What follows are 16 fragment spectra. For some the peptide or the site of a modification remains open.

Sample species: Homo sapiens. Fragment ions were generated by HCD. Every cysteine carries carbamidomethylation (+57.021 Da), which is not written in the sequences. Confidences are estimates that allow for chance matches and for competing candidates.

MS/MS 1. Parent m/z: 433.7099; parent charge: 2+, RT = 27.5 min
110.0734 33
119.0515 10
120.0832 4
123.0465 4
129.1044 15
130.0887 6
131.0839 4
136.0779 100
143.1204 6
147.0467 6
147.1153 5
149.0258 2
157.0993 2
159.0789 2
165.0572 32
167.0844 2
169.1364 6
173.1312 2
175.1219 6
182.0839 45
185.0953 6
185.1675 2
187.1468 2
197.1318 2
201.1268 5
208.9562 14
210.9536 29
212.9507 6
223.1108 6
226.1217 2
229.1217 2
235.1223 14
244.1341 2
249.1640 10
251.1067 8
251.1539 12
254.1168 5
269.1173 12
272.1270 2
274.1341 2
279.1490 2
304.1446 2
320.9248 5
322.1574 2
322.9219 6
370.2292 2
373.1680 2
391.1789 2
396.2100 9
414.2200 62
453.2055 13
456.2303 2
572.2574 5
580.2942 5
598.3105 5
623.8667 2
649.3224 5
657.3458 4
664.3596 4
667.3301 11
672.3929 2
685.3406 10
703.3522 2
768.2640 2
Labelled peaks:
182.08	y1 +Y
269.12	y2 +S
453.21	y4 +PS
703.35	y6 +LH
414.22	b3 +YLH
598.31	b5 +PS
685.34	b6 +S
251.11	y2-H2O
572.26	y5-H2O
396.21	b3-H2O
580.29	b5-H2O
667.33	b6-H2O
249.16	a2
657.35	a6
157.10	internal PS-CO
167.08	internal PS-H2O
185.10	internal PS
235.12	internal HP
251.15	internal LH
254.12	internal PSS-H2O
272.13	internal PSS
304.14	internal HPS-H2O
322.16	internal HPS
110.07	H immonium
136.08	Y immonium
Best candidate: YLHPSSY - high
Molecular formula: C41H55N9O12
Calculated mass: 865.3970 Da
Protein: Cullin-2 (CUL2, Q13617)
Taxon: Homo sapiens

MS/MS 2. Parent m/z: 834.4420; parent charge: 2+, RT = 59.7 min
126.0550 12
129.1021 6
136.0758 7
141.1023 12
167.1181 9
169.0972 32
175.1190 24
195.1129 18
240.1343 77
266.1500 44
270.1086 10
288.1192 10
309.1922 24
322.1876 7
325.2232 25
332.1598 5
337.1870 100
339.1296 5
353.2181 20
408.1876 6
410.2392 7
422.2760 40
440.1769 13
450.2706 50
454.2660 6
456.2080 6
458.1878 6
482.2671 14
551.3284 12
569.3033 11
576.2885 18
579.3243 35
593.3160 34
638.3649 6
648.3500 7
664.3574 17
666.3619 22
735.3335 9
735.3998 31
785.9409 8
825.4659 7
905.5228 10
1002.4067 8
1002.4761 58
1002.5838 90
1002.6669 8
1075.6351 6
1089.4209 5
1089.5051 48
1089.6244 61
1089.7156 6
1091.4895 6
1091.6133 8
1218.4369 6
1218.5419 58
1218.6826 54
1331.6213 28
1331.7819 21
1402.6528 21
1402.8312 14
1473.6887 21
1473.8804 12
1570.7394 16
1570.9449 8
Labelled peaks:
175.12	y1 +R
195.11	b2 +PP
266.15	b3 +A
337.19	b4 +A
450.27	b5 +I
408.19	y3-NH3
167.12	a2
309.19	a4
422.28	a5
240.13	internal PAA
332.16	internal PAY
353.22	internal PAAI
410.24	internal PAVAA
136.08	Y immonium
Best candidate: PPAAIESPAVAAPAYSR - high
Molecular formula: C75H118N20O23
Calculated mass: 1666.8679 Da
Protein: Heat shock protein beta-1 (HSPB1, P04792)
Taxon: Homo sapiens

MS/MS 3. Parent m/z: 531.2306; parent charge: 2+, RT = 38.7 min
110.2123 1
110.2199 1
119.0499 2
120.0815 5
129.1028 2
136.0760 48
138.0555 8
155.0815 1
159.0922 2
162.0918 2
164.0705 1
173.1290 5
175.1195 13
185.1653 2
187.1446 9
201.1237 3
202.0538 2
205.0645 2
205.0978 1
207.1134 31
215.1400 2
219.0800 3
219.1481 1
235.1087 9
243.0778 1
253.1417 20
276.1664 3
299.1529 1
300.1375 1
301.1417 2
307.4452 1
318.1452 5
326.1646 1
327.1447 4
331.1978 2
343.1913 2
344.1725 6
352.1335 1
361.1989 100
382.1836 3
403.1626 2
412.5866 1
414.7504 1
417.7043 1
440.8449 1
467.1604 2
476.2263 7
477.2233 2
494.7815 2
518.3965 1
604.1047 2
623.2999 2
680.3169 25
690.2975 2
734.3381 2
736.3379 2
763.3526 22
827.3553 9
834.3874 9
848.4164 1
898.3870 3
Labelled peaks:
175.12	y1 +R
361.20	y2 +W
476.23	y3 +D
623.30	y4 +F
680.32	y5 +G
827.36	y6 +M(+15.99)
898.39	y7 +A
235.11	b2 +YA
343.19	y2-H2O
344.17	y2-NH3
763.35	y6-CH4SO
834.39	y7-CH4SO
318.15	b3-CH4SO
207.11	a2
205.06	internal M(+15.99)G
205.10	internal GF
219.08	internal AM(+15.99)
352.13	internal M(+15.99)GF
467.16	internal M(+15.99)GFD
120.08	F immonium
136.08	Y immonium
159.09	W immonium
Best candidate: YAM(+15.99)GFDWR - very high
Molecular formula: C49H64N12O13S
Calculated mass: 1060.4437 Da
Protein: G-protein coupled receptor 183 (GPR183, P32249)
Taxon: Homo sapiens

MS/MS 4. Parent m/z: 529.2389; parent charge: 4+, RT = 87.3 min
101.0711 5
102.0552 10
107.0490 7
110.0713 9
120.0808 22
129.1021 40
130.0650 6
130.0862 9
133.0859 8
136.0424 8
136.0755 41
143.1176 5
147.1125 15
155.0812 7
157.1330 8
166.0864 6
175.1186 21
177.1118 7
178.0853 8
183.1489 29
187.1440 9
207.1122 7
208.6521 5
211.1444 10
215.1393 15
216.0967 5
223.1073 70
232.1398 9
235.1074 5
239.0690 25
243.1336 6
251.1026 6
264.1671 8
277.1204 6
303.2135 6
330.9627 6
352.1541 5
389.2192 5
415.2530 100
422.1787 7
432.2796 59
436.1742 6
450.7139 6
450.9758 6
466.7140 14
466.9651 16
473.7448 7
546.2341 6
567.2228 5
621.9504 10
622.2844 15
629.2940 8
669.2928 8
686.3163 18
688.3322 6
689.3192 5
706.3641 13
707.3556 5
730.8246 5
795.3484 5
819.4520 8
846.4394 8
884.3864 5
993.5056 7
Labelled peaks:
175.12	y1 +R
303.21	y2 +K
208.65	y3 2+ +I
846.44	y7
993.51	y8 +F
689.32	y11 2+ +CSH
621.95	y15 3+
466.71	y15 4+
251.10	b2 +SY
264.17	y4-H2O 2+
223.11	a2
102.06	E immonium
110.07	H immonium
120.08	F immonium
136.08	Y immonium
466.97	y15 4+ isotope
622.28	y15 3+ isotope
Best candidate: SYPLEM(+15.99)CSHFDADEIKR - high
Molecular formula: C90H136N24O31S2
Calculated mass: 2112.9245 Da
Protein: Calcineurin subunit B type 1 (PPP3R1, P63098)
Taxon: Homo sapiens

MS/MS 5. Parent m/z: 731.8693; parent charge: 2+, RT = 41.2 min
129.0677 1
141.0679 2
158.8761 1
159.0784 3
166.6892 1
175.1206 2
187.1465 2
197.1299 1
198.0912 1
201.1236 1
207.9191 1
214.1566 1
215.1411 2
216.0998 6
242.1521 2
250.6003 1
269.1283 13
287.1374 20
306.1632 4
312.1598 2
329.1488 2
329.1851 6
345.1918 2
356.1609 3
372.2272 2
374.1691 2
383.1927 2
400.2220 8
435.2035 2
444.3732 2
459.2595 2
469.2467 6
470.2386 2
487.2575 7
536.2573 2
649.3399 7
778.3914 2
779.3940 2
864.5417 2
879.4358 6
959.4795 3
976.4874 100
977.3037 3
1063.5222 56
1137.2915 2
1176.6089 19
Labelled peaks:
175.12	y1 +R
306.16	y2 +M
435.20	y3 +E
536.26	y4 +T
649.34	y5 +L
778.39	y6 +E
879.44	y7 +T
976.49	y8 +P
1063.52	y9 +S
1176.61	y10 +L
159.08	b2 +AS
287.14	b3 +Q
400.22	b4 +L
487.26	b5 +S
141.07	b2-H2O
269.13	b3-H2O
383.19	b4-NH3
469.25	b5-H2O
372.23	a4
459.26	a5
187.15	internal LT-CO
197.13	internal LT-H2O
198.09	internal SQ-H2O
214.16	internal QL-CO
215.14	internal LT
216.10	internal SQ
242.15	internal QL
329.19	internal SQL
Best candidate: ASQLSPTELTEMR - very high
Molecular formula: C60H103N17O23S
Calculated mass: 1461.7133 Da
Protein: Large ribosomal subunit protein mL39 (MRPL39, Q9NYK5)
Taxon: Homo sapiens

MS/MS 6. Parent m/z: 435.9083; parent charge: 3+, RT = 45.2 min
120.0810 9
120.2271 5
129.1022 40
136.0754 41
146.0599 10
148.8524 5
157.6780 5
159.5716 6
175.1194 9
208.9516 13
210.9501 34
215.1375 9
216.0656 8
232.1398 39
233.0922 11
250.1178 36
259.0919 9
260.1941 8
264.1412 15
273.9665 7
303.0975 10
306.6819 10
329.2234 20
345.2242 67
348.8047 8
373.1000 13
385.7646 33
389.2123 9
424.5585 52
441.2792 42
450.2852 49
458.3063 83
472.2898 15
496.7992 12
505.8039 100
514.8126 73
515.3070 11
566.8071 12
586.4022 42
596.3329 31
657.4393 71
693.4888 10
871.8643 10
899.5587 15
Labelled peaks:
175.12	y1 +R
232.14	y2 +G
345.22	y3 +L
458.31	y4 +L
586.40	y5 +K
899.56	y8 +IAE
450.29	y8 2+
514.81	y9 2+ +E
441.28	y4-NH3
505.80	y9-H2O 2+
250.12	a2
120.08	F immonium
Best candidate: (+43.01)-FSEIAEKLLGR - moderate; else (+43.01)-FSEIEAKLLGR - very low

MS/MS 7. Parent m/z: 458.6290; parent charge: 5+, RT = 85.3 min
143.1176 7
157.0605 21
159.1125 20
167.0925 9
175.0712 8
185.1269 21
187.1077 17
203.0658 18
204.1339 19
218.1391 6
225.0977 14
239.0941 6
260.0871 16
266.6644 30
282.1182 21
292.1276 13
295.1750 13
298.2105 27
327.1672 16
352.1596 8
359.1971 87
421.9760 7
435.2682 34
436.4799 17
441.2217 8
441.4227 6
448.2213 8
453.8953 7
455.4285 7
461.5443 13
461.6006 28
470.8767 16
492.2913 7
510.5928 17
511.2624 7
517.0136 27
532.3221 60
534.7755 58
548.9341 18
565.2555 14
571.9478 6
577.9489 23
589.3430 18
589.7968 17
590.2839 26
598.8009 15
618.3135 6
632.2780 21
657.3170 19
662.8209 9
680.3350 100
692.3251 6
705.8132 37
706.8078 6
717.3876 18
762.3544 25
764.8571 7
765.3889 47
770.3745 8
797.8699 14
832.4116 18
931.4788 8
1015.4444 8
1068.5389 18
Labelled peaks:
204.13	y2 +GK
167.09	y3 2+ +E
618.31	y5 +RE
717.39	y6 +V
359.20	y6 2+
832.41	y7 +D
931.48	y8 +V
1068.54	y9 +H
534.78	y9 2+
598.80	y10 2+ +Q
680.34	y11 2+ +Y
453.90	y11 3+
765.39	y13 2+ +GI
510.59	y13 3+
548.93	y14 3+ +D
577.95	y15 3+ +S
187.11	y2-NH3
589.80	y10-H2O 2+
590.28	y10-NH3 2+
441.22	b3-H2O
175.07	internal SD-CO
203.07	internal SD
260.09	internal SDG
292.13	internal YQ
352.16	internal HVD
Best candidate: (+43.01)-TWKVSDGIYQHVDVREEGK - very high
Molecular formula: C100H153N29O33
Calculated mass: 2288.1186 Da
Protein: Transcription elongation factor SPT6 (SUPT6H, Q7KZ85)
Taxon: Homo sapiens

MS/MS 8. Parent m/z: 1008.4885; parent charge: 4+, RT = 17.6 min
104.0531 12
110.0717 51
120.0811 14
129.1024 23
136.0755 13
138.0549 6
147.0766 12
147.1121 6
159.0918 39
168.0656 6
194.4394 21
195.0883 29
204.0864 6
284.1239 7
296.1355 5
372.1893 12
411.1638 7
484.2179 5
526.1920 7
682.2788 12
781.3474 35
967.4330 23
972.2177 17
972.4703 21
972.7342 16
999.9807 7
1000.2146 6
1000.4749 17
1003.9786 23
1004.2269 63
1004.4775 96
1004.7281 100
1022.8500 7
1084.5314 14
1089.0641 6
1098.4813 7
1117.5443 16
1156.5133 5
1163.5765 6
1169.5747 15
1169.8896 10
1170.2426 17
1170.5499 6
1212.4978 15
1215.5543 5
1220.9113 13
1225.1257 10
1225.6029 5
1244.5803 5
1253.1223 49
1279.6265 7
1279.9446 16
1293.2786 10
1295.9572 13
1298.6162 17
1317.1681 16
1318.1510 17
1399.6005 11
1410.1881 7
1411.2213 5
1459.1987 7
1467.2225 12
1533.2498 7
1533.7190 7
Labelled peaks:
147.08	y1 +Q
372.19	y3 +PQ
1253.12	y20 2+
1317.17	y21 2+ +K
1410.19	y22 2+ +W
1467.22	y23 2+ +N
1279.63	y31 3+
1298.62	y32 3+ +G
195.09	b2 +HG
296.14	b3 +T
411.16	b4 +D
526.19	b5 +D
682.28	b7 +GV
781.35	b8 +V
967.43	b9 +W
484.22	b9 2+
1098.48	b10 +M
1212.50	b11 +N
1000.47	b25 3+
1003.98	precursor-H2O 4+
1004.23	precursor-NH3 4+
104.05	M immonium
110.07	H immonium
120.08	F immonium
136.08	Y immonium
159.09	W immonium
1004.48	precursor-NH3 4+ isotope
1004.73	precursor-NH3 4+ 2nd isotope
Best candidate: HGTDDGVVWMNWKGSWYSMRKMSMKIRPFFPQQ - high
Molecular formula: C183H268N50O46S4
Calculated mass: 4029.9052 Da
Protein: Fibrinogen beta chain (FGB, P02675)
Taxon: Homo sapiens

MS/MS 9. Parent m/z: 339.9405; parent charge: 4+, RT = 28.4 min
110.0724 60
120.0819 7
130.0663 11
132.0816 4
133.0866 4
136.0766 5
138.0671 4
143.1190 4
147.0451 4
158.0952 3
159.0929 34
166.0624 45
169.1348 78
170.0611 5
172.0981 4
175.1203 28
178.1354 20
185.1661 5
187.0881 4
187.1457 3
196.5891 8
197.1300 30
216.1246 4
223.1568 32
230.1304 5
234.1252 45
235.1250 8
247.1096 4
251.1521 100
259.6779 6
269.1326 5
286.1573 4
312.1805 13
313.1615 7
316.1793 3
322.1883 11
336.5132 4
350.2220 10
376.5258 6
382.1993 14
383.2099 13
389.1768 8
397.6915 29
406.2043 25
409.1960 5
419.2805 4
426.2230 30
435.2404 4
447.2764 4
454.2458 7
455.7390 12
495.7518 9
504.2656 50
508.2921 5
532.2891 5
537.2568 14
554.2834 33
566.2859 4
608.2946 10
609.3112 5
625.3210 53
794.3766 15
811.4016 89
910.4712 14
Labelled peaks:
175.12	y1 +R
312.18	y2 +H
426.22	y3 +N
554.28	y4 +Q
625.32	y5 +A
313.16	y5 2+
811.40	y6 +W
406.20	y6 2+
910.47	y7 +V
455.74	y7 2+
504.27	y8 2+ +P
336.51	y8 3+
382.20	y9 3+ +H
350.22	b3 +VLH
447.28	b4 +P
158.10	y1-NH3
409.20	y3-NH3
537.26	y4-NH3
269.13	y4-NH3 2+
608.29	y5-NH3
794.38	y6-NH3
397.69	y6-NH3 2+
495.75	y8-NH3 2+
185.17	a2
419.28	a4
169.13	internal PV-CO
197.13	internal PV
223.16	internal LH-CO
251.15	internal LH
286.16	internal VW
383.21	internal PVW
454.25	internal PVWA
110.07	H immonium
159.09	W immonium
Best candidate: VLHPVWAQNHR - very high
Molecular formula: C62H93N21O14
Calculated mass: 1355.7211 Da
Protein: N-formyl peptide receptor 2 (FPR2, P25090)
Taxon: Homo sapiens

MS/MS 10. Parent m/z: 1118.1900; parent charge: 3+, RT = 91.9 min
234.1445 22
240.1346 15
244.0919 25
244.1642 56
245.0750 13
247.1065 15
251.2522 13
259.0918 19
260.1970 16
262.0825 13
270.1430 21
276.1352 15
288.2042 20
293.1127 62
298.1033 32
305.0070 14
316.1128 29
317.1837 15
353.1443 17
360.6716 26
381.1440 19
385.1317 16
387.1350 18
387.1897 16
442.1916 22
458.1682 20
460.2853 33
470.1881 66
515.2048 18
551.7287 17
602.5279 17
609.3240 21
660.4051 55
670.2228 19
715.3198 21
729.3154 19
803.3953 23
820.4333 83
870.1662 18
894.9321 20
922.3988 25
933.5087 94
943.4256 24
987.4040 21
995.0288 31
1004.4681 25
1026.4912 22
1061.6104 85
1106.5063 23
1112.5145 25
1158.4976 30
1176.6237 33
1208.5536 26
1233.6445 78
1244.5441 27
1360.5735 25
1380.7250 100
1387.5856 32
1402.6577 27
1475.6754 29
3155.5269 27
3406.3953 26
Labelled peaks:
288.20	y2 +LR
460.29	y4 +AT
660.41	y6 +TV
820.43	y7 +C
933.51	y8 +L
1061.61	y9 +K
1176.62	y10 +D
1233.64	y11 +G
1380.73	y12 +F
803.40	y7-NH3
1112.51	precursor-NH3 3+
298.10	internal ADE-H2O
316.11	internal ADE
Best candidate: (+42.01)-CVADESAENCDKSLHTLFGDKLCTVATLR - high
Molecular formula: C139H226N40O50S3
Calculated mass: 3351.5534 Da
Protein: Albumin (ALB, P02768)
Taxon: Homo sapiens

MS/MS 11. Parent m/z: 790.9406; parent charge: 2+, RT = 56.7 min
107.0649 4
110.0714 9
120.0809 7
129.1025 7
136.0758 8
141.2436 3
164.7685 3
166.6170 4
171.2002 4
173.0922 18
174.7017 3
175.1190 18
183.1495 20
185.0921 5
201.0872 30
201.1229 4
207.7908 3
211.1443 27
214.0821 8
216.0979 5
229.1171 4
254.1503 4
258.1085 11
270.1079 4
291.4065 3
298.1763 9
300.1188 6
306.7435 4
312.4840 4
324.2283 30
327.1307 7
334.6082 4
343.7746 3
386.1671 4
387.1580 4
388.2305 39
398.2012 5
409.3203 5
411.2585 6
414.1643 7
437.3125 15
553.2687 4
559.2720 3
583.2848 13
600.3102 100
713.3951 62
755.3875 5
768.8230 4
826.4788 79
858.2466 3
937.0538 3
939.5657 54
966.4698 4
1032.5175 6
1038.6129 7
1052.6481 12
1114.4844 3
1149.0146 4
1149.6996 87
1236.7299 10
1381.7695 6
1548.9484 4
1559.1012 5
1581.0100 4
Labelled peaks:
175.12	y1 +R
388.23	y3 +NV
600.31	y5 +PD
713.40	y6 +L
826.48	y7 +L
939.57	y8 +L
1052.65	y9 +L
1149.70	y10 +P
1236.73	y11 +S
201.09	b2 +AE
258.11	b3 +G
755.39	b8
583.28	y5-NH3
327.13	b4-H2O
414.16	b5-H2O
173.09	a2
183.15	internal PL-CO
185.09	internal SP
211.14	internal PL
298.18	internal SPL
324.23	internal PLL
411.26	internal SPLL
437.31	internal PLLL
Best candidate: AEGSSPLLLLPDNVR - very high
Molecular formula: C69H117N19O23
Calculated mass: 1579.8570 Da
Protein: Low-density lipoprotein receptor-related protein 2 (LRP2, P98164)
Taxon: Homo sapiens

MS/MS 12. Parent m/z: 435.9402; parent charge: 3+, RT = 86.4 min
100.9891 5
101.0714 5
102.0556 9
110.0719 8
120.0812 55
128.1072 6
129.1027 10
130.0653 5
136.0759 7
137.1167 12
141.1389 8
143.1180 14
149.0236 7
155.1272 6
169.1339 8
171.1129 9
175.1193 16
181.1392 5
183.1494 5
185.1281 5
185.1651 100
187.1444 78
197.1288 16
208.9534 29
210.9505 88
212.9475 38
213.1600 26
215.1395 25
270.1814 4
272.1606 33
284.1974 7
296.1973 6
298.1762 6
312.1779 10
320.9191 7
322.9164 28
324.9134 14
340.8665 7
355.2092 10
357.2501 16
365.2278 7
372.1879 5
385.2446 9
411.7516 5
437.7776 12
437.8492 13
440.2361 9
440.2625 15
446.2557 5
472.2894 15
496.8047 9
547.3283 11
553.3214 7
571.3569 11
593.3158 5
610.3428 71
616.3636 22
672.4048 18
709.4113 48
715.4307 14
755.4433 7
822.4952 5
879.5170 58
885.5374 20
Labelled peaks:
175.12	y1 +R
312.18	y2 +H
440.24	y3 +Q
553.32	y4 +L
610.34	y5 +G
709.41	y6 +V
355.21	y6 2+
822.50	y7 +L
411.75	y7 2+
879.52	y8 +G
440.26	y8 2+
496.80	y9 2+ +L
547.33	y10 2+ +T
213.16	b2 +VI
593.32	y5-NH3
296.20	b3-H2O
185.17	a2
270.18	internal GLV
272.16	internal TLG
284.20	internal LGL
385.24	internal ITLG
101.07	Q immonium
110.07	H immonium
Best candidate: VITLGLVGLQHR - very high
Molecular formula: C59H104N18O15
Calculated mass: 1304.7929 Da
Protein: Amidophosphoribosyltransferase (PPAT, Q06203)
Taxon: Homo sapiens

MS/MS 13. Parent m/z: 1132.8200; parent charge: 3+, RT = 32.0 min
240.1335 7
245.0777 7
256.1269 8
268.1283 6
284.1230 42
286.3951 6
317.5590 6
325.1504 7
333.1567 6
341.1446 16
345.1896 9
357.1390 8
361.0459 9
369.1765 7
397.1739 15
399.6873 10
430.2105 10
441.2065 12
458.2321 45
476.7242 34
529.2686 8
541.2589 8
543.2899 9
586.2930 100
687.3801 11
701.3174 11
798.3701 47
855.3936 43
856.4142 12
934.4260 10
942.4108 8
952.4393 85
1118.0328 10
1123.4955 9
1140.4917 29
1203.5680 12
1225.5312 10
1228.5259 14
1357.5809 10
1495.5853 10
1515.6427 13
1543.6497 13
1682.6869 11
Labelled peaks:
458.23	y4
529.27	y5 +A
586.29	y6 +G
701.32	y7 +D
798.37	y8 +P
399.69	y8 2+
855.39	y9 +G
952.44	y10 +P
476.72	y10 2+
1123.50	y12 +GN
284.12	b3 +(+42.01)-GPS
341.14	b4 +G
441.21	y4-NH3
934.43	y10-H2O
1228.53	y26-NH3 2+
942.41	b20-H2O 2+
256.13	a3
245.08	internal DE
357.14	internal PSGD
Best candidate: (+42.01)-GPSGDEGQPGEPGPPGEKGEAGDEGNPGPDGAPGER - high
Molecular formula: C138H206N42O59
Calculated mass: 3395.4410 Da
Protein: Collagen alpha-1(VI) chain (COL6A1, P12109)
Taxon: Homo sapiens

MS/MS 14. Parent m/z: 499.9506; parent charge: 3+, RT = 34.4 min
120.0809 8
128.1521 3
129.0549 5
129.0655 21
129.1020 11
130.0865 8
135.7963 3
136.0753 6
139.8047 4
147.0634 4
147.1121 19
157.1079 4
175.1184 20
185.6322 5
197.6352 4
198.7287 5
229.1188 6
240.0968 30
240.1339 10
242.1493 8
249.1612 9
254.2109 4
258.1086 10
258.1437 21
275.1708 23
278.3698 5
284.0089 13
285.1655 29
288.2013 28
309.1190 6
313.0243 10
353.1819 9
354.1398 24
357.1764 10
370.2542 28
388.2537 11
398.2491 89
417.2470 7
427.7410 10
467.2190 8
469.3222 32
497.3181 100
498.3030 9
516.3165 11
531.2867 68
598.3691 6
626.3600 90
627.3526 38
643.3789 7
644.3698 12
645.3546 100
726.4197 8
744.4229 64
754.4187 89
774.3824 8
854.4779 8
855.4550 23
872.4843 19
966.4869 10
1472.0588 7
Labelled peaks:
147.11	y1 +K
275.17	y2 +Q
388.25	y3 +I
516.32	y4 +Q
645.35	y5 +E
744.42	y6 +V
872.48	y7 +Q
285.17	b2 +RQ
398.25	b3 +L
497.32	b4 +V
249.16	b4 2+
626.36	b5 +E
754.42	b6 +Q
129.10	y1-H2O
130.09	y1-NH3
258.14	y2-NH3
498.30	y4-H2O
854.48	y7-H2O
855.46	y7-NH3
427.74	y7-H2O 2+
370.25	a3
469.32	a4
598.37	a5
726.42	a6
229.12	internal VE
240.10	internal EQ-H2O
242.15	internal QL
258.11	internal EQ
357.18	internal VEQ
Best candidate: RQLVEQVEQIQK - very high
Molecular formula: C64H112N20O21
Calculated mass: 1496.8311 Da
Protein: Transmembrane emp24 domain-containing protein 9 (TMED9, Q9BVK6)
Taxon: Homo sapiens

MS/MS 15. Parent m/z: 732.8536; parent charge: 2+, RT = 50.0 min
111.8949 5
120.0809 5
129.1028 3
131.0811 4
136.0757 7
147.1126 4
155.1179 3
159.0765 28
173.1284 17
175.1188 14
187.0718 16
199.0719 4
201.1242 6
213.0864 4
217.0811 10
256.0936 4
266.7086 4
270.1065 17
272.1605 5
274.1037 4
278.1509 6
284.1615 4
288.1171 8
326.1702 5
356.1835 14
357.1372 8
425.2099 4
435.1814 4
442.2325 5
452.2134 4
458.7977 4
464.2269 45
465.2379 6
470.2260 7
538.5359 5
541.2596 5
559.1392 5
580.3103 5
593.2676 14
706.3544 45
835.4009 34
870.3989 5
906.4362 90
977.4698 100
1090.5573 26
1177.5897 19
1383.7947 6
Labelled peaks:
175.12	y1 +R
464.23	y4 +GTM
593.27	y5 +E
706.35	y6 +I
835.40	y7 +E
906.44	y8 +A
977.47	y9 +A
1090.56	y10 +L
1177.59	y11 +S
159.08	b2 +TG
288.12	b3 +E
270.11	b3-H2O
357.14	b4-H2O
470.23	b5-H2O
541.26	b6-H2O
131.08	a2
173.13	internal SL-CO
187.07	internal GE
199.07	internal ES-H2O
201.12	internal SL
217.08	internal ES
256.09	internal GES-H2O
272.16	internal SLA
274.10	internal GES
Best candidate: TGESLAAEIEGTMR - very high
Molecular formula: C59H101N17O24S
Calculated mass: 1463.6926 Da
Protein: Trafficking kinesin-binding protein 2 (TRAK2, O60296)
Taxon: Homo sapiens

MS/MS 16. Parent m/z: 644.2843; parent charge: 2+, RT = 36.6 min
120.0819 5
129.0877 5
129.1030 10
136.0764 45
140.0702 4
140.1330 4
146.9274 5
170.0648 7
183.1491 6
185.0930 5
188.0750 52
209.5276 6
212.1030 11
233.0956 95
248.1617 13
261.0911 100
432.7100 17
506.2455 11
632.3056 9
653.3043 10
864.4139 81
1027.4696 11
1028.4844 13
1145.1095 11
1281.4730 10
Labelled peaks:
248.16	y2 +TK
506.25	y4 +EE
864.41	y7 +PNF
432.71	y7 2+
1027.47	y8 +Y
261.09	b2 +ME
129.10	y1-H2O
233.10	a2
212.10	internal PN
120.08	F immonium
136.08	Y immonium
Best candidate: MEYPNFEETK - very high
Molecular formula: C57H82N12O20S
Calculated mass: 1286.5489 Da
Protein: G-protein coupled receptor 183 (GPR183, P32249)
Taxon: Homo sapiens